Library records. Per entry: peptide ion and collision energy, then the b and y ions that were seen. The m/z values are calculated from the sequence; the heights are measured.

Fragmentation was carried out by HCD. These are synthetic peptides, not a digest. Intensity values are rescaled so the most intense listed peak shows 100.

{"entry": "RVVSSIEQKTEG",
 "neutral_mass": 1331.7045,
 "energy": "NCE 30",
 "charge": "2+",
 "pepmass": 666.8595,
 "mass": [205.082, 256.177, 306.130, 355.245, 386.222, 434.225, 442.277, 514.298, 529.309, 562.283, 564.822, 629.344, 642.393, 691.326, 771.436, 899.495, 1027.589],
 "rel_int": [3, 2, 17, 8, 6, 25, 5, 11, 11, 11, 94, 56, 51, 6, 89, 100, 50],
 "label": ["y2", "b2", "y3", "b3", "b7^2", "y4", "b4", "b9^2", "b5", "y5", "b10^2", "b11^2", "b6", "y6", "b7", "b8", "b9"]}

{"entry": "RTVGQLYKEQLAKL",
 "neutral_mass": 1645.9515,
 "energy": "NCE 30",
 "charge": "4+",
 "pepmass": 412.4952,
 "mass": [132.102, 166.121, 207.627, 258.156, 260.197, 271.656, 328.198, 331.234, 331.531, 357.224, 369.225, 414.246, 415.261, 444.318, 496.792, 538.298, 542.305, 553.334, 572.377, 602.328, 655.389, 701.419, 818.452, 829.514, 992.578],
 "rel_int": [23, 1, 5, 75, 46, 3, 1, 27, 2, 77, 3, 100, 42, 15, 74, 3, 92, 33, 7, 2, 7, 26, 5, 25, 8],
 "label": ["y1", "y3^2", "b4^2", "b2", "y2", "b5^2", "b6^2", "y3", "y8^3", "b3", "y9^3", "b4", "y7^2", "y4", "y8^2", "b9^2", "b5", "y9^2", "y5", "b10^2", "b6", "y6", "b7", "y7", "y8"]}

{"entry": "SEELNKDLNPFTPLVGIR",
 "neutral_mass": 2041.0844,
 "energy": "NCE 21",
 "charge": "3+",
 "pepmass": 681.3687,
 "mass": [175.119, 217.082, 327.719, 345.224, 346.124, 378.242, 408.690, 444.293, 459.209, 465.232, 500.303, 522.254, 570.780, 573.251, 644.314, 654.430, 694.838, 755.477, 792.449, 816.373, 848.991, 902.546, 913.512, 929.457, 999.599, 1043.500, 1113.641, 1287.622, 1388.669],
 "rel_int": [2, 18, 33, 7, 9, 10, 1, 5, 5, 1, 71, 19, 25, 3, 11, 100, 34, 59, 8, 5, 8, 9, 20, 11, 26, 52, 1, 3, 6],
 "label": ["y1", "b2", "y6^2", "y3", "b3", "y7^2", "b7^2", "y4", "b4", "b8^2", "y9^2", "b9^2", "b10^2", "b5", "b11^2", "y6", "b12^2", "y7", "y14^2", "b7", "y15^2", "y8", "y16^2", "b8", "y9", "b9", "y10", "b11", "b12"]}

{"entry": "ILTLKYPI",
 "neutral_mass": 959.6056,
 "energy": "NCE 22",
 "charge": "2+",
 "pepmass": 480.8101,
 "mass": [132.102, 227.175, 229.155, 328.223, 367.726, 392.218, 415.263, 424.268, 520.313, 633.397, 732.465, 734.445, 847.529],
 "rel_int": [6, 59, 16, 7, 6, 11, 13, 5, 10, 13, 9, 100, 18],
 "label": ["y1", "b2", "y2", "b3", "y6^2", "y3", "b7^2", "y7^2", "y4", "y5", "b6", "y6", "y7"]}

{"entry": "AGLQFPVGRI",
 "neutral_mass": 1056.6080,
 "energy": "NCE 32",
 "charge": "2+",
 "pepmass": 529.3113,
 "mass": [129.066, 242.150, 271.176, 344.711, 345.224, 370.208, 444.293, 517.277, 541.346, 688.414, 816.473],
 "rel_int": [1, 25, 8, 1, 6, 10, 4, 5, 100, 59, 20],
 "label": ["b2", "b3", "y5^2", "y6^2", "y3", "b4", "y4", "b5", "y5", "y6", "y7"]}

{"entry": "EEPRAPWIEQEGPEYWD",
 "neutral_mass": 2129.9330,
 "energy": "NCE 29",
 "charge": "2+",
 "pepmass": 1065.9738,
 "mass": [320.124, 483.187, 512.246, 583.283, 709.283, 766.304, 824.884, 866.416, 906.415, 936.931, 979.500, 999.455, 1108.542, 1236.601, 1365.643, 1422.665, 1648.760, 1811.823],
 "rel_int": [58, 19, 31, 42, 50, 31, 23, 35, 35, 27, 92, 23, 54, 38, 100, 65, 31, 31],
 "label": ["y2", "y3", "b4", "b5", "y5", "y6", "b14^2", "b7", "b15^2", "y15^2", "b8", "b16^2", "b9", "b10", "b11", "b12", "b14", "b15"]}

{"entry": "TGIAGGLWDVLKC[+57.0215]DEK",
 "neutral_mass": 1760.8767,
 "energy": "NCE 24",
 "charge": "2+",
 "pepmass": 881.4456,
 "mass": [147.113, 272.160, 276.155, 551.213, 570.325, 679.308, 686.358, 710.350, 745.869, 756.404, 792.392, 802.411, 808.393, 871.431, 891.460, 1006.487, 1083.583, 1192.567, 1362.672, 1419.694, 1486.736],
 "rel_int": [18, 20, 67, 40, 19, 33, 36, 56, 100, 11, 18, 37, 39, 18, 19, 47, 15, 71, 12, 33, 49],
 "label": ["y1", "b3", "y2", "y4", "b7", "y5", "b13^2", "y12^2", "y13^2", "b8", "y6", "y14^2", "b15^2", "b9", "y7", "y8", "b11", "y9", "y11", "y12", "b14"]}

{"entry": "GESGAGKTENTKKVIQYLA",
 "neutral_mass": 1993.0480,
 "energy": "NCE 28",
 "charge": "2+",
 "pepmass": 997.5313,
 "mass": [187.071, 331.125, 366.202, 402.162, 459.183, 494.261, 587.278, 607.345, 688.326, 694.362, 750.904, 796.954, 814.934, 817.369, 834.508, 860.983, 896.465, 904.499, 931.412, 953.007, 1032.459, 1160.554, 1288.649, 1387.718, 1407.784, 1500.802],
 "rel_int": [2, 2, 2, 3, 2, 6, 4, 3, 4, 8, 15, 5, 35, 4, 4, 4, 57, 13, 3, 100, 5, 5, 6, 9, 6, 10],
 "label": ["b2", "b4", "y3", "b5", "b6", "y4", "b7", "y5", "b8", "b14^2", "b15^2", "y14^2", "b16^2", "b9", "y7", "y16^2", "b17^2", "y17^2", "b10", "b18^2", "b11", "b12", "b13", "b14", "y12", "b15"]}

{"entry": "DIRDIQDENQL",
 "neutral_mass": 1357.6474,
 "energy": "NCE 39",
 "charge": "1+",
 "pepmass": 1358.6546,
 "mass": [229.118, 385.219, 500.246, 613.330, 741.389, 856.416, 985.458, 1130.544, 1243.628],
 "rel_int": [68, 53, 53, 13, 71, 100, 14, 41, 54],
 "label": ["b2", "b3", "b4", "b5", "b6", "b7", "b8", "y9", "y10"]}